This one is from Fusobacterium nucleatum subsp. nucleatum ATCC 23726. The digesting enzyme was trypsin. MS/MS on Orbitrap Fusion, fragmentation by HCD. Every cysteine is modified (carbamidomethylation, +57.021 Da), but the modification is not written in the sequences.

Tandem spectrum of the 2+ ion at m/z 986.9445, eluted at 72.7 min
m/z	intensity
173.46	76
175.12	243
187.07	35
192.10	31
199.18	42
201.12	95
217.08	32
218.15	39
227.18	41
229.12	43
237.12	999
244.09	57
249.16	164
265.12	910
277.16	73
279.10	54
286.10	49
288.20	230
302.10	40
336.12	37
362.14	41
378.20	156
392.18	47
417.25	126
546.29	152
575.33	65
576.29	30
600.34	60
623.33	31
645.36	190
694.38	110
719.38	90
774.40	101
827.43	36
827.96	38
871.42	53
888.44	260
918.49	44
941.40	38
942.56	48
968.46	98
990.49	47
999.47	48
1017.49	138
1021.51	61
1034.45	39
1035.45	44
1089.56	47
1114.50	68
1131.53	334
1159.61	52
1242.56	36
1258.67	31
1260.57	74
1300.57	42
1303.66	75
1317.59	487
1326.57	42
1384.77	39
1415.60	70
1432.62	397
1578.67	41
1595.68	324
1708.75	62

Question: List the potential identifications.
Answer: TYIYDGENENEVEEIR, secure, 99%

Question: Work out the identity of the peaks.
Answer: 175.12 is y1; 187.07 is GE internal; 201.12 is EV-CO internal; 229.12 is EV internal; 237.12 is a2; 244.09 is EN internal; 249.16 is YI-CO internal; 265.12 is b2; 277.16 is YI internal; 279.10 is YD internal; 288.20 is y2; 302.10 is DGE internal; 336.12 is YDG internal; 378.20 is b3; 392.18 is IYD internal; 417.25 is y3; 546.29 is y4; 645.36 is y5; 774.40 is y6; 871.42 is y7-NH3; 888.44 is y7; 999.47 is y8-H2O; 1017.49 is y8; 1114.50 is y9-NH3; 1131.53 is y9; 1242.56 is y10-H2O; 1260.57 is y10; 1300.57 is y11-NH3; 1317.59 is y11; 1415.60 is y12-NH3; 1432.62 is y12; 1578.67 is y13-NH3; 1595.68 is y13; 1708.75 is y14

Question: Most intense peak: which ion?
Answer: mz=237.12; ion=a2; description=the first 2 residues (TY), charge 1+, minus CO

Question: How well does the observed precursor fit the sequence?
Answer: The calculated value is m/z 986.9422, and the resulting error is +2.4 ppm.

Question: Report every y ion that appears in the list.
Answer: y1, y2, y3, y4, y5, y6, y7, y8, y9, y10, y11, y12, y13 and y14.

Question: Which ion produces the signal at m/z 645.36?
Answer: The identity of the m/z 645.36 peak is y5: the last 5 residues (VEEIR), charge 1+.